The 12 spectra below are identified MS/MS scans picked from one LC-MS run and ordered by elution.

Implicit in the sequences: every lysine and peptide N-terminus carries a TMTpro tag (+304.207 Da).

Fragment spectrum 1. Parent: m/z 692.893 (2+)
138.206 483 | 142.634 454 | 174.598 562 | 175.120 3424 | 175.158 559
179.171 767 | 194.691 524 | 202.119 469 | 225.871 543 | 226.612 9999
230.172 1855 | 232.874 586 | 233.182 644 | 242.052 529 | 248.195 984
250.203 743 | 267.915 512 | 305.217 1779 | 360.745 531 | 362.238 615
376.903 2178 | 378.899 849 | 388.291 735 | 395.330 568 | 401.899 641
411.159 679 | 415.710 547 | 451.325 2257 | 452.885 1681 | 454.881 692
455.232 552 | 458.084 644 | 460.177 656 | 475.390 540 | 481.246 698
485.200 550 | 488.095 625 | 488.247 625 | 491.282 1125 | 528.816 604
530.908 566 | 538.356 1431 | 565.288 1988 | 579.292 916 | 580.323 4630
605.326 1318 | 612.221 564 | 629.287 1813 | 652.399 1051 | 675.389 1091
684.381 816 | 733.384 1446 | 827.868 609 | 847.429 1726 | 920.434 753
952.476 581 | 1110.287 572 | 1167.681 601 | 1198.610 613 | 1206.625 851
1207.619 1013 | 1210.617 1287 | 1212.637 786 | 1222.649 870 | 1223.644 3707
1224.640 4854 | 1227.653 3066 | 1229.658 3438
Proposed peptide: GENQNSK, probability 90%
Order taken from the database: none
Peak labels:
305.22  tag ion
362.24  b1
451.33  y1
491.28  b2
538.36  y2
605.33  b3
652.40  y3
684.38  precursor-NH3++
733.38  b4
847.43  b5

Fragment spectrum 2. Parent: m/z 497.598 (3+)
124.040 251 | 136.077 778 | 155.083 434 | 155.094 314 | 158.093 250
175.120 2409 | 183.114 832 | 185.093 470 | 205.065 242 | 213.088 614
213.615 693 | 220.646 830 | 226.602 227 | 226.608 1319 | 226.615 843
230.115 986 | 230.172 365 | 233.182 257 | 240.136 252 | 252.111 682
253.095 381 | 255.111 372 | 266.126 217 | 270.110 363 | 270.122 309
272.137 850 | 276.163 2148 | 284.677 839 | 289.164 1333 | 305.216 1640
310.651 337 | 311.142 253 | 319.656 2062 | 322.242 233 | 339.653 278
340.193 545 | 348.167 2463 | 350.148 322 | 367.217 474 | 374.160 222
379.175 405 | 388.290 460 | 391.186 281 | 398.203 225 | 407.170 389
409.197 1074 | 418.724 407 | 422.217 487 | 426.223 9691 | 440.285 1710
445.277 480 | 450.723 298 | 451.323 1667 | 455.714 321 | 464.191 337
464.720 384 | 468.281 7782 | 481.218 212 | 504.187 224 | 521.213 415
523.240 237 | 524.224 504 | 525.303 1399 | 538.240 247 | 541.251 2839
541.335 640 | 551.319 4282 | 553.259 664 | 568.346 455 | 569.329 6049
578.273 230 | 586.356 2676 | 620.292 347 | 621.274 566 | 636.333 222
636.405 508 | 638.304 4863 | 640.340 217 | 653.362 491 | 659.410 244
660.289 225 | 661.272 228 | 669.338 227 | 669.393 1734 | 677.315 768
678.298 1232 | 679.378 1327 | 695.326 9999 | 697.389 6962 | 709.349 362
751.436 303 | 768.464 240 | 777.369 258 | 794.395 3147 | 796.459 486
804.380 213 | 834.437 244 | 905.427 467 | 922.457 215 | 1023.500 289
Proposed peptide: YTQVGPDHNR, probability 99%
Order taken from the database: none
Peak labels:
136.08  immonium Y
155.08  internal GP
158.09  y1-NH3
175.12  y1
185.09  internal PD-CO
213.09  internal PD
213.62  y3++
230.12  internal TQ
252.11  internal HN
253.10  internal DH
270.11  internal GPD
272.14  y2-NH3
289.16  y2
305.22  tag ion
310.65  y5-H2O++
311.14  y5-NH3++
319.66  y5++
339.65  y6-NH3++
348.17  y6++
350.15  internal PDH
407.17  internal GPDH
409.20  y3-NH3
426.22  y3
440.29  a1
464.19  internal PDHN
468.28  b1
523.24  y4-H2O
524.22  y4-NH3
541.25  y4
541.34  a2
551.32  b2-H2O
569.33  b2
620.29  y5-H2O
621.27  y5-NH3
638.30  y5
669.39  a3
677.32  y6-H2O
678.30  y6-NH3
679.38  b3-H2O
695.33  y6
697.39  b3
768.46  a4
777.37  y7-NH3
794.40  y7
796.46  b4
905.43  y8-NH3
922.46  y8
1023.50  y9

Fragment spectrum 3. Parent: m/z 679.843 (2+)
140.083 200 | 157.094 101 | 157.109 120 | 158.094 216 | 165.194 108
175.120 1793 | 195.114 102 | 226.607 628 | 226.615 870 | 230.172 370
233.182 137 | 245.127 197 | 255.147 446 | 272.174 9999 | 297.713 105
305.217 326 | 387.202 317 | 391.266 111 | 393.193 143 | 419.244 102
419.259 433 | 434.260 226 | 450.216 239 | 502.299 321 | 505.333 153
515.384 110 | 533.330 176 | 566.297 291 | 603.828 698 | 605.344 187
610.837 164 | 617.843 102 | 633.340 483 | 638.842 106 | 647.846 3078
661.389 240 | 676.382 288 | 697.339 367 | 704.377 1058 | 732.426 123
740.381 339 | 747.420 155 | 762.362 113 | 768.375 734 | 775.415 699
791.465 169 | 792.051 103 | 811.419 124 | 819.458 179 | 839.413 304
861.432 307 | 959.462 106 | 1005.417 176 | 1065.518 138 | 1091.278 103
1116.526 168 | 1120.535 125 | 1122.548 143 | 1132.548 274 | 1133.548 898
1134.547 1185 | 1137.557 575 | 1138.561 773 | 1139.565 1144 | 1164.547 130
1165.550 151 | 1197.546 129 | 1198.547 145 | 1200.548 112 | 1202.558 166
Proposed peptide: EVQASM[Oxidation]MSR, probability 85%
Order taken from the database: M7-S8
Peak labels:
157.11  y1-H2O
158.09  y1-NH3
175.12  y1
245.13  y2-NH3
305.22  tag ion
393.19  y3
434.26  b1
505.33  a2
533.33  b2
647.85  precursor-CH4SO++
661.39  b3
732.43  b4
762.36  y7-CH4SO
791.47  a5
819.46  b5
861.43  y8-CH4SO

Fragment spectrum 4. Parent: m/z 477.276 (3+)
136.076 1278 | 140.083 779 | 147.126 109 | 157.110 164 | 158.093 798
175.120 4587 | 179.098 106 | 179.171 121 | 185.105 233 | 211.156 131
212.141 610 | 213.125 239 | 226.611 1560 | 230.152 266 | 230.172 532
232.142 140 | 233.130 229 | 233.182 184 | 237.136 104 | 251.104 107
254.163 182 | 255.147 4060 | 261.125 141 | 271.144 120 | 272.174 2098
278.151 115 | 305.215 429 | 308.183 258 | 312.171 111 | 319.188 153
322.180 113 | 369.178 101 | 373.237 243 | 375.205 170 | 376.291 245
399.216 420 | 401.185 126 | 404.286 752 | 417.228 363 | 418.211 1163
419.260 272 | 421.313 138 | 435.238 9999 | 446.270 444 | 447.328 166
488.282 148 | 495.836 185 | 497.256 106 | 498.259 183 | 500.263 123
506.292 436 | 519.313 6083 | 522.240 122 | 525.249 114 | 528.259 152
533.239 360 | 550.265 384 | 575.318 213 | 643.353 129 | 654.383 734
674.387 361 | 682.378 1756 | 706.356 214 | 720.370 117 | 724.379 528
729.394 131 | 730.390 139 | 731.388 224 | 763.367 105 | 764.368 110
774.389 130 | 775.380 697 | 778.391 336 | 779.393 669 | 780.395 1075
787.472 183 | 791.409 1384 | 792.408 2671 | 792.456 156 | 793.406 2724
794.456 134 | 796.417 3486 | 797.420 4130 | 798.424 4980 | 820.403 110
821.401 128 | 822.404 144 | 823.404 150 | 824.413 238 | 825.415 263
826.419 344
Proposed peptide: NSHIVEASIR, probability 90%
Order taken from the database: A7-I9
Peak labels:
157.11  y1-H2O
158.09  y1-NH3
175.12  y1
305.22  tag ion
322.18  b3++
419.26  b1
446.27  y4
488.28  b2-H2O
506.29  b2
575.32  y5
643.35  b3
674.39  y6
787.47  y7

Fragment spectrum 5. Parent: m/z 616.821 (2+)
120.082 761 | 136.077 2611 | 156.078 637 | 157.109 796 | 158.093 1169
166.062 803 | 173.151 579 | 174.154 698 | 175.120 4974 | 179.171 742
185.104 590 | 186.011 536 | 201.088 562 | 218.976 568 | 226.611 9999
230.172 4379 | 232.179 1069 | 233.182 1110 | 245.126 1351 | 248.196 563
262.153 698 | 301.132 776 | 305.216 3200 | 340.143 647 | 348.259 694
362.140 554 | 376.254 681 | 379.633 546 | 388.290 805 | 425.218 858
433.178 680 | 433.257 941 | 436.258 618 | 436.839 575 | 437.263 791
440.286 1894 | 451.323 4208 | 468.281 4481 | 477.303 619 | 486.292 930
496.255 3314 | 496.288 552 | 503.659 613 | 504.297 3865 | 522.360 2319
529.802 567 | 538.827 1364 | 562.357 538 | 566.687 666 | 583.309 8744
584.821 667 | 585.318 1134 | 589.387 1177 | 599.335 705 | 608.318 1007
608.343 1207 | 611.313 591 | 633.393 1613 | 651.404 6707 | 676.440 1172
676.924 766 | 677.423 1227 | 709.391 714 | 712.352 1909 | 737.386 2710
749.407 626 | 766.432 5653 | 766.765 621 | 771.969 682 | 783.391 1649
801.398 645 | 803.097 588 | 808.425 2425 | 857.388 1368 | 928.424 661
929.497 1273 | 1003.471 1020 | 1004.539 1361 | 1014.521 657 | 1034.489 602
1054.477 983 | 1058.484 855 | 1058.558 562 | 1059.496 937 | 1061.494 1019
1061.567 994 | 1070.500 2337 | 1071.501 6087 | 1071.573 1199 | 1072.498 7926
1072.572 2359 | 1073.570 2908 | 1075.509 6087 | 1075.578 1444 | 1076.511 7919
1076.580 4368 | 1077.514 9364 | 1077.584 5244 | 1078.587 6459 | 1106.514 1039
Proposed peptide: ATMEAYSR, probability 90%
Order taken from the database: none
Peak labels:
136.08  immonium Y
157.11  y1-H2O
158.09  y1-NH3
175.12  y1
245.13  y2-NH3
262.15  y2
305.22  tag ion
348.26  a1
376.25  b1
425.22  y3
477.30  b2
496.26  y4
608.34  b3
709.39  a4
737.39  b4
808.43  b5
857.39  y7

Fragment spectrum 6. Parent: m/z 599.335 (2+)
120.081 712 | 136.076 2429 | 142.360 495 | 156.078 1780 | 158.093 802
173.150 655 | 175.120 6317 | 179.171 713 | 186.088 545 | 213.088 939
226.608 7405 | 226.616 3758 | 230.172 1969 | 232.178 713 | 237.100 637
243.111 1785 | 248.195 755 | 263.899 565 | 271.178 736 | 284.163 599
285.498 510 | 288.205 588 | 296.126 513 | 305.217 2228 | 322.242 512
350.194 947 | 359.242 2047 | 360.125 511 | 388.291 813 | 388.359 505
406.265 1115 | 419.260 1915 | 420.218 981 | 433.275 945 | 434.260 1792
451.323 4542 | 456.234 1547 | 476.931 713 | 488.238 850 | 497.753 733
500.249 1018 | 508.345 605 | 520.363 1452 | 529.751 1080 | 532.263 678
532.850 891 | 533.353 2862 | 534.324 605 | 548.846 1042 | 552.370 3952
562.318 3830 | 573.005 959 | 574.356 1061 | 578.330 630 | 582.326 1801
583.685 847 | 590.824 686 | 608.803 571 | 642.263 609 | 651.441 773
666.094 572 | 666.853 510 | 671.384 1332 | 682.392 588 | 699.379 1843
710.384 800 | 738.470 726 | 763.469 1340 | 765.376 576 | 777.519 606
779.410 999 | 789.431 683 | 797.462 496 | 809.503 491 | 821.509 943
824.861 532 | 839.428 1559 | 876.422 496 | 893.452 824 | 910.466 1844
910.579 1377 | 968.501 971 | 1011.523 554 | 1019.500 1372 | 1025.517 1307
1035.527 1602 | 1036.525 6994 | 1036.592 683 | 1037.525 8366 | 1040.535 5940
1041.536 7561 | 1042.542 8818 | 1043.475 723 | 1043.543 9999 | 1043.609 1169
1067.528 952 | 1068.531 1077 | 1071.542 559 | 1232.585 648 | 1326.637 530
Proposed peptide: NYQEALR, probability 90%
Order taken from the database: none
Peak labels:
136.08  immonium Y
158.09  y1-NH3
175.12  y1
271.18  y2-NH3
288.21  y2
305.22  tag ion
359.24  y3
419.26  b1
582.33  b2
590.82  precursor-NH3++
682.39  a3
710.38  b3
779.41  y6
839.43  b4
910.47  b5

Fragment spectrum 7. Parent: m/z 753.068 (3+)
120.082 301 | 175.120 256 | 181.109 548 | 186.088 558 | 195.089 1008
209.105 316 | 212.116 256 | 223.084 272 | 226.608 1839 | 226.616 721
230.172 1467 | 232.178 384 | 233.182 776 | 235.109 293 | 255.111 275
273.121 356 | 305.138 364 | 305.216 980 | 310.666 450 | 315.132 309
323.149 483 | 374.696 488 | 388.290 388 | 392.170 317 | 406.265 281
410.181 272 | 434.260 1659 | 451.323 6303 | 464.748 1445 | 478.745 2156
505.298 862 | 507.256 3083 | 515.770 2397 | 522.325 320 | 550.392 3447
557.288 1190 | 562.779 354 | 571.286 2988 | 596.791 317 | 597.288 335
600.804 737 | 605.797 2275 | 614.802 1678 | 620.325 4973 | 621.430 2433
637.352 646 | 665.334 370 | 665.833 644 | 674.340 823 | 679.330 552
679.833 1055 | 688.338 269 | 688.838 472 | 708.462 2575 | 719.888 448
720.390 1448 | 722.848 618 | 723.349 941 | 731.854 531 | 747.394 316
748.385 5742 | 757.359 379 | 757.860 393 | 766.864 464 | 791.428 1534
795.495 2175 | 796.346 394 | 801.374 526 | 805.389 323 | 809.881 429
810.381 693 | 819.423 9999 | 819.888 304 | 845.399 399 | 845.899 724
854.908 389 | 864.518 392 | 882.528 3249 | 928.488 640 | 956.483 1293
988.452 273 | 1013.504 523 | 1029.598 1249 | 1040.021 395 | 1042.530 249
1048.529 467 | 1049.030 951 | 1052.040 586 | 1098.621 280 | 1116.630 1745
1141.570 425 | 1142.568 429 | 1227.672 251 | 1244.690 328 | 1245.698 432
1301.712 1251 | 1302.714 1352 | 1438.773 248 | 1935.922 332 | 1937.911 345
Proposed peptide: EADQAHGQSFSSSAVK, probability 99%
Order taken from the database: none
Peak labels:
120.08  immonium F
181.11  internal AH-CO
186.09  internal GQ
195.09  internal HG
209.11  internal AH
235.11  internal SF
255.11  internal GQS-H2O
273.12  internal GQS
305.22  tag ion
315.13  internal ADQ
323.15  internal HGQ
406.27  a1
410.18  internal HGQS
434.26  b1
451.32  y1
478.75  b6++
505.30  b2
507.26  b7++
550.39  y2
571.29  b8++
605.80  b9-H2O++
614.80  b9++
620.33  b3
621.43  y3
679.33  b10-H2O++
688.34  b10++
708.46  y4
719.89  y11++
720.39  a4
722.85  b11-H2O++
723.35  b11-H2O++ 13C
731.85  b11++
747.39  precursor-NH3+++
748.39  b4
791.43  a5
795.50  y5
809.88  b13-H2O++
810.38  b13-H2O++ 13C
819.42  b5
845.40  b14-H2O++
845.90  b14-NH3++
864.52  y6-H2O
882.53  y6
928.49  a6
956.48  b6
1013.50  b7
1029.60  y7
1098.62  y8-H2O
1116.63  y8
1141.57  b8
1142.57  b8 13C
1227.67  y9-NH3
1244.69  y9
1245.70  y9 13C
1301.71  y10
1302.71  y10 13C
1438.77  y11

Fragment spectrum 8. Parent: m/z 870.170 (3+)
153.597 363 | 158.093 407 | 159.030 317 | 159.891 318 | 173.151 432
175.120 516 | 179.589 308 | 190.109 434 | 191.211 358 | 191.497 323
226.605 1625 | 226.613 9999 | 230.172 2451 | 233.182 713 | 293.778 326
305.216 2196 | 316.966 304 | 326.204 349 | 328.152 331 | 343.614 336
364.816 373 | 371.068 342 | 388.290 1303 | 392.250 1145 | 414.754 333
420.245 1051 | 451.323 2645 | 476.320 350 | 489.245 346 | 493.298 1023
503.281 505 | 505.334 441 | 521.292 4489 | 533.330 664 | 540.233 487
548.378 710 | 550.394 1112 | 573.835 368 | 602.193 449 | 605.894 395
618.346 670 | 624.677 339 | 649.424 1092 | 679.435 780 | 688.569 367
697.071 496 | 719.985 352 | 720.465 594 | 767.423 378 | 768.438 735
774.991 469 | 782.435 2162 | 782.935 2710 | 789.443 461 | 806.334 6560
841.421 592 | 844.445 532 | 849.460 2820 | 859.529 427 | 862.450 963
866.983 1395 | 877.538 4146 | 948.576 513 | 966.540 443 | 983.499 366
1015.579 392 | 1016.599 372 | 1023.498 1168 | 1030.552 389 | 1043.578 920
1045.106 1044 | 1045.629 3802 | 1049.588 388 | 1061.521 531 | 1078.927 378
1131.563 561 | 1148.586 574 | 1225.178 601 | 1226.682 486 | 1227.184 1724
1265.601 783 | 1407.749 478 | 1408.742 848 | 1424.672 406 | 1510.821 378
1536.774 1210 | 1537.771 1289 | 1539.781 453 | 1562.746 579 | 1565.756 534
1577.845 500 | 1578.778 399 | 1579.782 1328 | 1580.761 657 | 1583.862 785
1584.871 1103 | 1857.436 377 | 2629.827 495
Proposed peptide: SEPPESEAKPAPTEVK, probability 99%
Order taken from the database: P4-E5, S6-E7, P12-T13
Peak labels:
305.22  tag ion
328.15  internal PTE
392.25  b1
451.32  y1
493.30  a2
503.28  b2-H2O
521.29  b2
540.23  internal PPESE
550.39  y2
618.35  b3
679.44  y3
774.99  y9++
782.44  b9++
782.94  b9++ 13C
844.45  b5
859.53  y5-H2O
877.54  y5
948.58  y6
1045.63  y7
1131.56  b8

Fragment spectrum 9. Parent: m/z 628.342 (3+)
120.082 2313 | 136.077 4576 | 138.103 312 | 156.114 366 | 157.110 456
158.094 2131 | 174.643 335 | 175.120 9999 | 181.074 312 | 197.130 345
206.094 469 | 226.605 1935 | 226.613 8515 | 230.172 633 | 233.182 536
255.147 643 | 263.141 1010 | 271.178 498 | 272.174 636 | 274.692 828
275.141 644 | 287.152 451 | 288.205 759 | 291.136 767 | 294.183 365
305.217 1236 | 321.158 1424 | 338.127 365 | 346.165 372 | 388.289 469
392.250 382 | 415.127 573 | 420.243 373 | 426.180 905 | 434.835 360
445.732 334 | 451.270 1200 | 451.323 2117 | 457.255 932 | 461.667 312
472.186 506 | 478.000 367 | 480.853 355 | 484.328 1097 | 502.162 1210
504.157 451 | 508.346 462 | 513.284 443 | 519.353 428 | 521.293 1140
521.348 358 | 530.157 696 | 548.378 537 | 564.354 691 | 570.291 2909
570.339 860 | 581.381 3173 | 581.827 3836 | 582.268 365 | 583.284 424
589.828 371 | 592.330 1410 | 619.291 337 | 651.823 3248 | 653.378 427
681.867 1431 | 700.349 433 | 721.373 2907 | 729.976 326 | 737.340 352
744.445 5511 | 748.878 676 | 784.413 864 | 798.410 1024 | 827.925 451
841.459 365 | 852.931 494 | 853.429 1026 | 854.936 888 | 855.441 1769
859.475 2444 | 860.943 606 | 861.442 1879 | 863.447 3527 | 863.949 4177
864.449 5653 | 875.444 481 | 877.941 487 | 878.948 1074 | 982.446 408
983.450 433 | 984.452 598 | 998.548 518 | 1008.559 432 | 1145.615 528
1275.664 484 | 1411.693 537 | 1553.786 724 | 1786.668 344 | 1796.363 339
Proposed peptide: SEAEFRDYPPVLR, probability 99%
Order taken from the database: F5-R6
Peak labels:
120.08  immonium F
136.08  immonium Y
157.11  y1-H2O
158.09  y1-NH3
175.12  y1
197.13  internal PV
271.18  y2-NH3
288.21  y2
294.18  internal PPV
305.22  tag ion
392.25  b1
484.33  y4
521.29  b2
564.35  y5-NH3
570.29  b7++
581.38  y5
581.83  y9++
582.27  internal FRDY
592.33  b3
651.82  b8++
681.87  y11++
700.35  b9++
721.37  b4
744.45  y6
748.88  b10++
798.41  b11++
841.46  y7-H2O
859.48  y7
998.55  y8-NH3
1145.62  y9-NH3

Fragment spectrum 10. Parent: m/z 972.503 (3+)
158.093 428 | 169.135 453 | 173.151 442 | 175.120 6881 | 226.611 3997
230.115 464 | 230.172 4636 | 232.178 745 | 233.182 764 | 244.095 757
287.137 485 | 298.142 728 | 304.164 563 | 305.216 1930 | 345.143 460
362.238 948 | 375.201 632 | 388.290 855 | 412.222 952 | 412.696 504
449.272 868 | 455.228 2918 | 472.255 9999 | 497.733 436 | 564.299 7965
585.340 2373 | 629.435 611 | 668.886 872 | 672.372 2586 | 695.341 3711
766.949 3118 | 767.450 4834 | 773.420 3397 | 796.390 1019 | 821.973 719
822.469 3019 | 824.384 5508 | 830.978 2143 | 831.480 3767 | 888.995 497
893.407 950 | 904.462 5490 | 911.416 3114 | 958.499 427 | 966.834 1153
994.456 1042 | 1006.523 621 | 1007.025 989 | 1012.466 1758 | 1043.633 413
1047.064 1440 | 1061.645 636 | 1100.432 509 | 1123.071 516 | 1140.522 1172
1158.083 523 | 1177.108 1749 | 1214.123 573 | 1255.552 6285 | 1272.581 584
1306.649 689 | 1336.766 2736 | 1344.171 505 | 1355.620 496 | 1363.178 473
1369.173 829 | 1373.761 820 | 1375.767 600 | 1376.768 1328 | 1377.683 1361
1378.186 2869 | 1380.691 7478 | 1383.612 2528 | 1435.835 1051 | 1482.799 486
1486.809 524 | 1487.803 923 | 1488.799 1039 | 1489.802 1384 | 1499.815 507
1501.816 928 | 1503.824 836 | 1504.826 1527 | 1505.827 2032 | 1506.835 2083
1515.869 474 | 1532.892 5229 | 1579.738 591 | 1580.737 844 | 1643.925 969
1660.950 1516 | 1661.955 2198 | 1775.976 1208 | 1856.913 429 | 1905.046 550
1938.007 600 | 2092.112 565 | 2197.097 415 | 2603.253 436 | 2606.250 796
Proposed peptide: GSDMESTQDQPVKMTSLPAER, probability 99%
Order taken from the database: none
Peak labels:
158.09  y1-NH3
175.12  y1
230.12  internal TQ
244.10  internal QD
287.14  y2-NH3
298.14  internal PAE
304.16  y2
305.22  tag ion
345.14  internal TQD
362.24  b1
375.20  y3
449.27  b2
455.23  y4-NH3
472.26  y4
564.30  b3
585.34  y5
629.44  internal PVK
668.89  y9++
672.37  y6
695.34  b4
766.95  y11++
767.45  y11++ 13C
773.42  y7
796.39  a5
821.97  y12-H2O++
822.47  y12-NH3++
824.38  b5
830.98  y12++
831.48  y12++ 13C
893.41  b6-H2O
904.46  y8
911.42  b6
966.83  precursor-NH3+++
994.46  b7-H2O
1006.52  b13++
1007.03  b13++ 13C
1012.47  b7
1140.52  b8
1214.12  b17-NH3++
1255.55  b9
1336.77  y9
1355.62  a10
1383.61  b10
1435.84  y10
1515.87  y11-NH3
1532.89  y11
1579.74  b12
1580.74  b12 13C
1643.93  y12-NH3
1660.95  y12
1661.96  y12 13C
1775.98  y13
2092.11  y16

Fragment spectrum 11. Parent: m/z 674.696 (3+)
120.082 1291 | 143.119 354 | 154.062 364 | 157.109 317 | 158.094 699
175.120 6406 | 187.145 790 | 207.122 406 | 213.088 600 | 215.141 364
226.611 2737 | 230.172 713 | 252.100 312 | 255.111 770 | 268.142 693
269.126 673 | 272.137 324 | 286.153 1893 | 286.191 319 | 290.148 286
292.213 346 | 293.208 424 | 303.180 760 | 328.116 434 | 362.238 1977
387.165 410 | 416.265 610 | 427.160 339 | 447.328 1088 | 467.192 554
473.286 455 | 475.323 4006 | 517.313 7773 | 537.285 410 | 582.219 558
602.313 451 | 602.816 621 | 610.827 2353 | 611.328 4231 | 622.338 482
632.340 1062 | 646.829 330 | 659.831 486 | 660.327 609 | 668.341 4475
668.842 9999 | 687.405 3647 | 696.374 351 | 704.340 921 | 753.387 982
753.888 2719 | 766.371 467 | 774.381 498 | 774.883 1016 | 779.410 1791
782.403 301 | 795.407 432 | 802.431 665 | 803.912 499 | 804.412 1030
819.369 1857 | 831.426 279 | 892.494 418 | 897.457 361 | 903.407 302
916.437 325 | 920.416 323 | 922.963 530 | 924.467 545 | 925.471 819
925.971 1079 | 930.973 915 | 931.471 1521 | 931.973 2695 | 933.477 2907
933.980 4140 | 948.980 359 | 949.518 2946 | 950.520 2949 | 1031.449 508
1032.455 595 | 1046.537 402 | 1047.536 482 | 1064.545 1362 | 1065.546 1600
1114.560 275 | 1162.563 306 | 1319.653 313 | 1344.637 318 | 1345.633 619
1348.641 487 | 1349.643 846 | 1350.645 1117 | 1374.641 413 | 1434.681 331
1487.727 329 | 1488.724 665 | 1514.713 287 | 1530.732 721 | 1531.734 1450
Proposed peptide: GIPDDRDGLFDTIQR, probability 99%
Order taken from the database: P3-D4
Peak labels:
120.08  immonium F
157.11  y1-H2O
158.09  y1-NH3
175.12  y1
187.15  internal TI-CO
213.09  internal PD
215.14  internal TI
272.14  internal DR
286.15  y2-NH3
303.18  y2
328.12  internal PDD
362.24  b1
387.17  internal DDR
416.27  y3
447.33  a2
475.32  b2
517.31  y4
537.29  b7++
602.31  y10-NH3++
602.82  y10-NH3++ 13C
610.83  y10++
622.34  b9++
632.34  y5
659.83  y11-NH3++
660.33  y11-NH3++ 13C
668.34  y11++
687.41  b4
753.39  b11++
774.38  y13++
779.41  y6
802.43  b5
803.91  b12++
892.49  y7
949.52  y8
950.52  y8 13C
1046.54  y9-H2O
1047.54  y9-H2O 13C
1064.55  y9
1065.55  y9 13C
1530.73  y13-NH3

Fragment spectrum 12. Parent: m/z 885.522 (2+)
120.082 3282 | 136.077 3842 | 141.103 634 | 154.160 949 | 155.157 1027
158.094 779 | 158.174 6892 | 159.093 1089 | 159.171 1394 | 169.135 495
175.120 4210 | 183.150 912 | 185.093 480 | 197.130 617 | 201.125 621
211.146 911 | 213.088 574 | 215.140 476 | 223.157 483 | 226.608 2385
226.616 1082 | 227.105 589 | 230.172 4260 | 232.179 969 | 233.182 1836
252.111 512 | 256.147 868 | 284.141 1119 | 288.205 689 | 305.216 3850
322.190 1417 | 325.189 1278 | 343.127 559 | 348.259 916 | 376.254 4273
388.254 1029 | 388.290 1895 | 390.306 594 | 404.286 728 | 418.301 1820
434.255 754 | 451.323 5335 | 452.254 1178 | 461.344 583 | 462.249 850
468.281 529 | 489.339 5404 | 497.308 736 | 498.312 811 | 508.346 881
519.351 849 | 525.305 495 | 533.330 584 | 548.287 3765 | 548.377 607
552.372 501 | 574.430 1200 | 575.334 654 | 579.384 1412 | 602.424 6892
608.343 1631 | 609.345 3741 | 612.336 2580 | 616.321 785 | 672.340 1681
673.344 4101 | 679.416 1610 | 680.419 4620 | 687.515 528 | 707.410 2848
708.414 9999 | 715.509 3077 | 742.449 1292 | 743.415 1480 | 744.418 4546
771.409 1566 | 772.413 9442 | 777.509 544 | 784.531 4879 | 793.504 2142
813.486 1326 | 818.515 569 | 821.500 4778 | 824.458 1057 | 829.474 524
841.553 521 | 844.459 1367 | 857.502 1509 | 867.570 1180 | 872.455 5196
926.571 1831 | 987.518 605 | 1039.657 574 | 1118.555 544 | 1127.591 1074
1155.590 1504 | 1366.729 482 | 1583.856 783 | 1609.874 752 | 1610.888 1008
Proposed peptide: LTWLQNMAGK, probability 90%
Order taken from the database: W3-L4, Q5-M7
Peak labels:
159.09  immonium W
305.22  tag ion
390.31  a1
418.30  b1
451.32  y1
508.35  y2
519.35  b2
579.38  y3
818.52  b4
Likely also present: YGSPYPWPLNHILAYQK (3+, m/z 885.83): b2 525.31, b3 612.34, y3 742.45, y4 813.49, b5 872.46, y5 926.57, y6 1039.66, b7 1155.59

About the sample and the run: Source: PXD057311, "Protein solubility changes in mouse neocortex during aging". The sample originates from Mus musculus. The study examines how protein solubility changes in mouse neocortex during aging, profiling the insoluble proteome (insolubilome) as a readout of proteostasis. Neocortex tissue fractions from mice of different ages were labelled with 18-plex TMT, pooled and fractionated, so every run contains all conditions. Neocortex tissue fractions run on short gels, in-gel trypsin digestion, TMT 18-plex labelling, pooling, basic pH reverse phase fractionation, nano C18 LC-MS/MS (90 min gradient) in data-dependent HCD mode on an Orbitrap. Protease used: trypsin. The instrument in this experiment was Orbitrap Exploris 480; ions were fragmented by HCD.